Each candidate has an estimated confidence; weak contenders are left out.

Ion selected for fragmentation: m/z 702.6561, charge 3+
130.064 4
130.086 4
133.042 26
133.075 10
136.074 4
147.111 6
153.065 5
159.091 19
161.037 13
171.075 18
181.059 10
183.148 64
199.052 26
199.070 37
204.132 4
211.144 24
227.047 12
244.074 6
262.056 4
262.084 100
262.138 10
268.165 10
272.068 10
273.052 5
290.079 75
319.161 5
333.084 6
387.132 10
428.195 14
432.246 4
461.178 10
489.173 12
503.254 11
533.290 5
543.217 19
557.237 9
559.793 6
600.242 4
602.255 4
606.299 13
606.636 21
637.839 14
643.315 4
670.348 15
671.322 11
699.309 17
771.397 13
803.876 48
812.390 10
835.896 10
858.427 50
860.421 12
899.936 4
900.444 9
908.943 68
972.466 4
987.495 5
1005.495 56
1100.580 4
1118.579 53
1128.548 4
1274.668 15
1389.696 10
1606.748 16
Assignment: C(cam)EPIGC(cam)DGVLFSTHTLD(cam)K (70%)
Annotated peaks:
| m/z | ion |
|---|---|
| 130.09 | y1-NH3 |
| 133.04 | a1 |
| 147.11 | y1 |
| 183.15 | PI-CO internal |
| 211.14 | PI internal |
| 262.08 | a2 |
| 268.17 | PIG internal |
| 272.07 | b2-H2O |
| 290.08 | b2 |
| 319.16 | y2 |
| 333.08 | GC(cam)D internal |
| 387.13 | b3 |
| 428.20 | PIGC(cam) internal |
| 432.25 | y3 |
| 503.25 | y8++ |
| 533.29 | y4 |
| 543.22 | PIGC(cam)D internal |
| 557.24 | b5 |
| 559.79 | y9++ |
| 600.24 | PIGC(cam)DG internal |
| 606.30 | y16+++ |
| 606.64 | y16+++ M+1 |
| 637.84 | y11++ |
| 670.35 | y5 |
| 771.40 | y6 |
| 803.88 | y14++ |
| 858.43 | y7 |
| 860.42 | y15++ |
| 899.94 | y16-H2O++ |
| 900.44 | y16-H2O++ M+1 |
| 908.94 | y16++ |
| 1005.50 | y8 |
| 1118.58 | y9 |
| 1274.67 | y11 |
| 1389.70 | y12 |
| 1606.75 | y14 |

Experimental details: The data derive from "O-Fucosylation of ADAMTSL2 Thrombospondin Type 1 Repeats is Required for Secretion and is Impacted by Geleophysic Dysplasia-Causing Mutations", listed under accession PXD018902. The sample derives from Mus musculus. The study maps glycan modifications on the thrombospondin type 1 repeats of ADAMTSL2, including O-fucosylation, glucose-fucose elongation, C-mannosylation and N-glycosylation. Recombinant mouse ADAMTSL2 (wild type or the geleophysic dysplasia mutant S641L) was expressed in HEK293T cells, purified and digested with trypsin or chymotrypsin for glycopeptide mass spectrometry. Conditions of this sample: strain: HEK293T (expression host); material: purified recombinant ADAMTSL2-Myc-6xHis protein. For digestion, trypsin was used. Tandem mass spectra were obtained on Q Exactive by means of HCD fragmentation.